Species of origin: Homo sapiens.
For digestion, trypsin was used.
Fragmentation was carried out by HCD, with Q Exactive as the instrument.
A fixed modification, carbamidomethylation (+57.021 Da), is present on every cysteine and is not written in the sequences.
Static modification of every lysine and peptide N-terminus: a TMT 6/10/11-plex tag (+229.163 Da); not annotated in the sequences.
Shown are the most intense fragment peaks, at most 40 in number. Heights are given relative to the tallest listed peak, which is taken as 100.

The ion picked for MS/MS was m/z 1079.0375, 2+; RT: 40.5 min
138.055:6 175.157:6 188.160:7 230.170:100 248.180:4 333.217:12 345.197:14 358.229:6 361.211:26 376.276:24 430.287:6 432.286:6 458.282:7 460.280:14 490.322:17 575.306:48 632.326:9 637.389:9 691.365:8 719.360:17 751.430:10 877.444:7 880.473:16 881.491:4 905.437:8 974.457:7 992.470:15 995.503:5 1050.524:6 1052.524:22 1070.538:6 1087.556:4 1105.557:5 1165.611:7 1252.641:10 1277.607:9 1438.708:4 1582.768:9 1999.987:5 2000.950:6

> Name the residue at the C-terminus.
Lysine [K].

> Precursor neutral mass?
Computed: 2156.060 Da. Method: (m/z − 1.00728) × 2.

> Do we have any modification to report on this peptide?
No, nothing to report.

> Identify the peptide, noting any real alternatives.
MVDGSWSIGDENFNK 0.99

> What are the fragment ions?
m/z 376.276: y1
m/z 490.322: y2
m/z 637.389: y3
m/z 751.430: y4
m/z 880.473: y5
m/z 995.503: y6
m/z 1052.524: y7
m/z 1165.611: y8
m/z 1252.641: y9
m/z 1438.708: y10
m/z 1582.768: y12
m/z 361.211: b1
m/z 460.280: b2
m/z 575.306: b3
m/z 632.326: b4
m/z 719.360: b5
m/z 905.437: b6
m/z 992.470: b7
m/z 1105.557: b8
m/z 1277.607: b10
m/z 974.457: b7-H2O
m/z 1087.556: b8-H2O
m/z 333.217: a1
m/z 432.286: a2
m/z 691.365: a5
m/z 877.444: a6
m/z 230.170: tag ion

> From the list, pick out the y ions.
y1, y2, y3, y4, y5, y6, y7, y8, y9, y10 and y12.

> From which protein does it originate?
Collagen alpha-1(XIV) chain (COL14A1, Q05707), residues 1036 to 1050.

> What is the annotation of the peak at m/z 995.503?
Assignment for m/z 995.503: y6, i.e. the last 6 residues (DENFNK), charge 1+.

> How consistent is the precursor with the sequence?
We calculate m/z 1079.0380, so the error is -0.4 ppm.